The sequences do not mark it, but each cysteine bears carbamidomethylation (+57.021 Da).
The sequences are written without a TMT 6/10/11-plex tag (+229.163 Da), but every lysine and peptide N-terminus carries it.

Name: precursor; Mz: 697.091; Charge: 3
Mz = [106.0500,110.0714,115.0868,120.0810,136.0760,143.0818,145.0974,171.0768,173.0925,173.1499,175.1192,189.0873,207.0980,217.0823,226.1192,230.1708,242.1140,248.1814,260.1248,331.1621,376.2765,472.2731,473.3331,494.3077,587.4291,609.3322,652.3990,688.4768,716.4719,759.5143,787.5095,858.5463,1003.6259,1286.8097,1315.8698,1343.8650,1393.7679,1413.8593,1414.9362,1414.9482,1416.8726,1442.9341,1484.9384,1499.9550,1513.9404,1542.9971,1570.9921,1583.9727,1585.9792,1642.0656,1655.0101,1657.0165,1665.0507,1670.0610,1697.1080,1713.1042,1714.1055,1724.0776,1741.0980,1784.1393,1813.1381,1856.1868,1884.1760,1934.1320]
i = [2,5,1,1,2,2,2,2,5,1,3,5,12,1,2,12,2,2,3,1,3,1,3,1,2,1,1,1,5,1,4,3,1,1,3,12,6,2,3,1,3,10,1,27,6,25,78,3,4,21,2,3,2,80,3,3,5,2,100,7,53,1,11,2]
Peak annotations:
ion	m/z
b11+	1741.0980
b10+	1670.0610
b9+	1570.9921
b8+	1499.9550
a9+	1542.9971
a10+	1642.0656
cleaved tag	230.1708
b6+	1343.8650
y2+	207.0980
b7+	1442.9341
b2+	716.4719
y2-H2O+	189.0873
a11+ iso1	1714.1055
internal-AT	173.0925
b3+	787.5095
y3-H2O+	260.1248
b4+	858.5463
a11+	1713.1042
a7+	1414.9362
a6+	1315.8698
internal-AT-CO	145.0974
y1+	106.0500
b1+	587.4291
internal-AA	143.0818
b11-NH3+	1724.0776
internal-AA-CO	115.0868
a2+	688.4768
y4-H2O+	331.1621
a3+	759.5143
Sequence: KEAAQKVGAVAAATS
Assignment confidence: 0.99
Mods: only the fixed ones; Chemical formula: C83[13C]12H164N21[15N]3O27; Intensity explained: 75%; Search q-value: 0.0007; Protein match: Polyadenylate-binding protein 4 (PABPC4, Q13310); Location: 630-644; Species: Homo sapiens

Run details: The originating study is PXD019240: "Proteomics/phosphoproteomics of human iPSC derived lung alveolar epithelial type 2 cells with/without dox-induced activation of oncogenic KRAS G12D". Sample: Homo sapiens. Sample details: strain: iPSC line with NKX2-1 GFP and SFTPC tdTomato reporters; material: iPSC-derived alveolar epithelial type 2 cells; genotype: doxycycline-inducible KRAS G12D in AAVS1; extract: whole proteome; tmt mix: doxycycline vs vehicle. Digestion of the proteins employed trypsin. Mass spectrometer: Q Exactive HF-X. The software merged each recognised isotope cluster into one peak at charge 1.